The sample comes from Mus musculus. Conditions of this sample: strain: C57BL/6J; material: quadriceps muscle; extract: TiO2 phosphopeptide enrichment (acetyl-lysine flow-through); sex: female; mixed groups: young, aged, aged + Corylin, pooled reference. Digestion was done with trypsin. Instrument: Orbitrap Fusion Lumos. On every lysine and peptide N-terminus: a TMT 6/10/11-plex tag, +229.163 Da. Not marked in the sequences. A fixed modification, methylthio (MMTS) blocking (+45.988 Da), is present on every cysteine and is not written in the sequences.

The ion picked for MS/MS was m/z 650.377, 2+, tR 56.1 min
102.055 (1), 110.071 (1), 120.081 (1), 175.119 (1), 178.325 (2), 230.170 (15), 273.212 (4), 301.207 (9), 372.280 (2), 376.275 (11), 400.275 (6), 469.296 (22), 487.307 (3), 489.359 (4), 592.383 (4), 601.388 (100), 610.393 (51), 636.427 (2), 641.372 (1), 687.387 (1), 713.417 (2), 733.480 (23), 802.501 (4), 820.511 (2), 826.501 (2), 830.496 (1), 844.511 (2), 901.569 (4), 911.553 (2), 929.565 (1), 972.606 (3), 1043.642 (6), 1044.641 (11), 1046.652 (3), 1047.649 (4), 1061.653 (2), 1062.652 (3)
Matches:
1) AVS(+79.97)PFLK [0.99]
Molecular formula: C53[13C]8H101N10[15N]2O16P
From protein: AT-rich interactive domain-containing protein 5A (Arid5a, Q3U108)
Protein's organism: Mus musculus
Residues the ladder does not order: none
Annotated peaks:
102.055 1 unassigned
110.071 1 unassigned
120.081 1 F immonium
175.119 1 unassigned
178.325 2 unassigned
230.170 15 cleaved tag
273.212 4 a1
301.207 9 b1
372.280 2 a2
376.275 11 y1
400.275 6 b2
469.296 22 b3-98
487.307 3 unassigned
489.359 4 y2
592.383 4 unassigned
601.388 100 prec-98^2
610.393 51 unassigned
636.427 2 y3
641.372 1 prec-18^2
687.387 1 unassigned
713.417 2 b5-98
733.480 23 y4
802.501 4 y5-98
820.511 2 unassigned
826.501 2 b6-98
830.496 1 unassigned
844.511 2 unassigned
901.569 4 y6-98
911.553 2 unassigned
929.565 1 unassigned
972.606 3 unassigned
1043.642 6 unassigned
1044.641 11 unassigned
1046.652 3 unassigned
1047.649 4 unassigned
1061.653 2 unassigned
1062.652 3 unassigned